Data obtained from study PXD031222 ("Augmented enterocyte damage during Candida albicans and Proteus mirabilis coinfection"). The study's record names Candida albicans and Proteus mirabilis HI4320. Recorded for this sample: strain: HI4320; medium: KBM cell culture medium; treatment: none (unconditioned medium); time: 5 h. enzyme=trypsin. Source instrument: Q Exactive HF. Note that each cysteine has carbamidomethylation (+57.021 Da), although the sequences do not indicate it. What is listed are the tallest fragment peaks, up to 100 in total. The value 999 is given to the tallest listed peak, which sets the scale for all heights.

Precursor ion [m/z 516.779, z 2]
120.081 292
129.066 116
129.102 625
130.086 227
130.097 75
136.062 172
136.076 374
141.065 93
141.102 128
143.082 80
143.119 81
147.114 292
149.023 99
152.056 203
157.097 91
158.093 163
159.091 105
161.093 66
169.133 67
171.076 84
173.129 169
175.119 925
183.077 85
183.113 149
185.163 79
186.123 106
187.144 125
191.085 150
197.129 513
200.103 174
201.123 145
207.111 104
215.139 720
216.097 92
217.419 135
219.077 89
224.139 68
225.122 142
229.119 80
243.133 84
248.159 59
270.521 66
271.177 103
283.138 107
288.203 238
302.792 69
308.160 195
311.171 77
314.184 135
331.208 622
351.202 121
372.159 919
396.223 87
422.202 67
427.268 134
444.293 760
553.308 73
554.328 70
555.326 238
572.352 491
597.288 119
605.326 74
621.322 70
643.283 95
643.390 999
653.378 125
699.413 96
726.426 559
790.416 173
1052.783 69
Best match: ELM[+15.9949]AQLGVR [99%]
PTMs: oxidation on M3
Matched intensity: 56%
Cleavages seen: 6 of 8
Observed mass: 1031.543 Da
Residues whose order the peaks leave open: E1-L2, G7-V8
Assigned peaks: y1 (175.119); y3 (331.208); y4 (444.293); y5 (572.352); y6 (643.390); y7 (790.416); b2 (243.133); y1-NH3 (158.093); y3-NH3 (314.184); y4-NH3 (427.268); y5-NH3 (555.326); y7-CH4SO (726.426); b2-H2O (225.122); b3-H2O (372.159); a2 (215.139); int(GV-CO) (129.102); int(GV) (157.097); int(M[+15.9949]A-CO) (191.085); int(AQ) (200.103); int(M[+15.9949]A) (219.077)